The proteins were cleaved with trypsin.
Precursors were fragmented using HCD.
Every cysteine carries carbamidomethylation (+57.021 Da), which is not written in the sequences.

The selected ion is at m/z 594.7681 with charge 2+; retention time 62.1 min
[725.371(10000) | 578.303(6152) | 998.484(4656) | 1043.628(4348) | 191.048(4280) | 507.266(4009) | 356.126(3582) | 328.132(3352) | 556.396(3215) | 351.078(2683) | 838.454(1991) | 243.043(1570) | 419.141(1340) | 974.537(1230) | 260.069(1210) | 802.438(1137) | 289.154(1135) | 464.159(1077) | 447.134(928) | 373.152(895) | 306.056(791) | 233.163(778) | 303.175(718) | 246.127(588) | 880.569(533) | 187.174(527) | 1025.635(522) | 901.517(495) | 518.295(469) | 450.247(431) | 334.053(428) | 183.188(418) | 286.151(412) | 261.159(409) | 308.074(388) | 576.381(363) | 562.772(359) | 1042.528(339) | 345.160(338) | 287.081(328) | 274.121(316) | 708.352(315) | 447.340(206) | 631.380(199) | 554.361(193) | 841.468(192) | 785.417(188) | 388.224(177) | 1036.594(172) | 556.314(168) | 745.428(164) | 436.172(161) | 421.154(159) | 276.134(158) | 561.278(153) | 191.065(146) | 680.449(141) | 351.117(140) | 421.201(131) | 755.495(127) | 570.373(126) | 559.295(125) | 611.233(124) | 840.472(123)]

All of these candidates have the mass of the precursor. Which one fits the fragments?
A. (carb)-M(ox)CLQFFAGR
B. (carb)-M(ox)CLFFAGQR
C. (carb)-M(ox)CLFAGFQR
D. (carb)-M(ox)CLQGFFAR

(C)

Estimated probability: 0.99
Fragment assignments: 303.175 [y2], 450.247 [y3], 507.266 [y4], 578.303 [y5], 725.371 [y6], 838.454 [y7], 998.484 [y8], 191.048 [b1], 351.078 [b2], 464.159 [b3], 611.233 [b4], 286.151 [y2-NH3], 561.278 [y5-NH3], 287.081 [b2-CH4SO], 233.163 [LF-CO internal], 246.127 [CL-CO internal], 261.159 [LF internal], 274.121 [CL internal], 276.134 [FQ internal]